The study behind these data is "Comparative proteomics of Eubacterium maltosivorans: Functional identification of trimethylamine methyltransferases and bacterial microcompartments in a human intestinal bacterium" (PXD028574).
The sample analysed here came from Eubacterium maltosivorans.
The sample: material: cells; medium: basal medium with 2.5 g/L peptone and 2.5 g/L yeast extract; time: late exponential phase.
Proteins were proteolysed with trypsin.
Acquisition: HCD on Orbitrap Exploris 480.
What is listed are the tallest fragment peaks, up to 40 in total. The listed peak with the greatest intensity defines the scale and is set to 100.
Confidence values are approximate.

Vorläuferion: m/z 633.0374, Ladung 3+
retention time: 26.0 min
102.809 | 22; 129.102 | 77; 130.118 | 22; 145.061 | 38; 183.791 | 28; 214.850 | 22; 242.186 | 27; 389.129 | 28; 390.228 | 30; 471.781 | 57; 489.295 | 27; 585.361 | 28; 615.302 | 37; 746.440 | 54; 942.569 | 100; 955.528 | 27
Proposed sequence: SGEDLLIKVPVGTVVKDK
Estimated confidence: 90%
Molecular formula: C85H149N21O27; Theoretical neutral mass: 1896.0932 Da; Precursor mass error: -1.5 ppm; Explained intensity: 85%; Bonds covered: 8 of 17; Source protein: GTPase Obg (obg, A0A4P9C5X7); Taxon: Eubacterium maltosivorans; Order not fixed by the main ion series: S1-G2, E3-D4, K8-V9, P10-V11, G12-V14, K16-K18
Peak identities: 942.57 -> y9+; 129.10 -> y1-H2O+; 471.78 -> y9++; 746.44 -> y7+; 145.06 -> b2+; 615.30 -> b6+; 390.23 -> y3+; 389.13 -> b4+; 585.36 -> y11++; 242.19 -> int IK; 489.30 -> y4+; 955.53 -> b9+